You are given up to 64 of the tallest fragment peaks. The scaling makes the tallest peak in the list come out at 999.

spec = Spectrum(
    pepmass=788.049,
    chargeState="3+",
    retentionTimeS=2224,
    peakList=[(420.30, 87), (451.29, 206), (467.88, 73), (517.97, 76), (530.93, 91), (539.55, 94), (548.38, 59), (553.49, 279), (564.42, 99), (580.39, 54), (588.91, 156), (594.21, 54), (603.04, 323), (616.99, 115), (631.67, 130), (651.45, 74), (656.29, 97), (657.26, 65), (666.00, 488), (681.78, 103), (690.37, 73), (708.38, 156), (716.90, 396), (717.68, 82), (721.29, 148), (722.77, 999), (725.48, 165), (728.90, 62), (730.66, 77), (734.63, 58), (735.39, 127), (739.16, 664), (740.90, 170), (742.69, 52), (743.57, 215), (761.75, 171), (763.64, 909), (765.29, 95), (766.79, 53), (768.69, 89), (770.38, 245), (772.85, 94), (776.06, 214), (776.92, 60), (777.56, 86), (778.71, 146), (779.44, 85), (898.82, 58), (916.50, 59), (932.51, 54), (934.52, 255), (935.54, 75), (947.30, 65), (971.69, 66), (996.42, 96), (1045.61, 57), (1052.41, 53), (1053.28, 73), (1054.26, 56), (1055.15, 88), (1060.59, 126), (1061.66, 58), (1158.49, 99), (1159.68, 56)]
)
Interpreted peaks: b1 (420.30), y1 (451.29), y6 2+ (467.88), y8-H3PO4 2+ (530.93), b7 2+ (553.49), y2 (564.42), b8 2+ (603.04), b9 2+ (631.67), y3 (651.45), b3 (656.29), b10-H3PO4 2+ (666.00), y4-H2O (690.37), y4 (708.38), b4-H3PO4 (725.48), b11 2+ (763.64), y12 2+ (770.38), y6-H2O (916.50), y6 (934.52), y6 isotope (935.54), y8-H3PO4 (1060.59), y8-H3PO4 isotope (1061.66), y8 (1158.49)
First choice: [TMTpro]-DVHS[Phospho]PNAVGS[Phospho]PEGSLK[TMTpro]
Certainty: very high, 99%
Calculated mass: 2361.1264 Da; Explained intensity: 42%; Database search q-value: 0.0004; Neutral mass: 2361.125 Da; Stretches of unproven order: V2-H3, P5-A7

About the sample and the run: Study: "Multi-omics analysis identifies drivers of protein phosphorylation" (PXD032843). The sample was obtained from Mus musculus. Sample details: strain: Collaborative Cross strains (mixed in multiplex); material: kidney; treatment: fasted 6 hours; extract: Fe-NTA phosphopeptide enrichment; multiplexed samples: male and female mice of 58 Collaborative Cross strains plus pooled reference. The peptides come from proteins digested with trypsin. Fragmented by CID. The fragment scans are low resolution (about ±0.5 m/z).